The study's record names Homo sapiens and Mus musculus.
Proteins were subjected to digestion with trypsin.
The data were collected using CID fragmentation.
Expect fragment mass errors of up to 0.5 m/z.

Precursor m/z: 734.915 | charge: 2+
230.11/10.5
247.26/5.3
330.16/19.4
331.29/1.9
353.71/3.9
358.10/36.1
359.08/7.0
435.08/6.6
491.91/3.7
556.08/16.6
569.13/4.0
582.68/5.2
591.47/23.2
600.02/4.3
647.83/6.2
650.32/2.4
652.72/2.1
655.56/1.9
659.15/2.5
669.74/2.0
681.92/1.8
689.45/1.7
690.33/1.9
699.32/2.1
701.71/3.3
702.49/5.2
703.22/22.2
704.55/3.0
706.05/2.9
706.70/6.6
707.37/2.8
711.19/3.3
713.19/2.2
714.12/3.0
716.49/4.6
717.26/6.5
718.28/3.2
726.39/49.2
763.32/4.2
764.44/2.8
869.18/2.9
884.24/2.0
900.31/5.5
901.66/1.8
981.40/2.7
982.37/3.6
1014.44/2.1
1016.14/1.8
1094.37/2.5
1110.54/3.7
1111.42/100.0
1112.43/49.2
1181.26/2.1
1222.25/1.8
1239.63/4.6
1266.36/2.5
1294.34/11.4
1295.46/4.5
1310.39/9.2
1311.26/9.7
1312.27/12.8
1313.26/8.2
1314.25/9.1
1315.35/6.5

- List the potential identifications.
  [TMT6plex]-QPNHYLQALR
Reliability: secure, 99%
Not ruled out: none

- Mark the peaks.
  330.16 → a1
358.10 → b1
359.08 → y3
556.08 → y9^2 or b7^2
569.13 → b3
591.47 → b8^2
763.32 → y6
869.18 → b5
900.31 → y7
982.37 → b6
1014.44 → y8
1094.37 → y9-NH3
1110.54 → b7
1111.42 → y9
1112.43 → y9 13C

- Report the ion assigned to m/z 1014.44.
  Ion: y8. m/z: 1014.44. Corresponds to the last 8 residues (NHYLQALR), charge 1+.

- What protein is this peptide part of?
  Copine-6 (CPNE6, O95741, Homo sapiens), residues 333 to 342; it is shared, with other genes numbering 1.

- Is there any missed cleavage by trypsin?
  Missed sites: 0.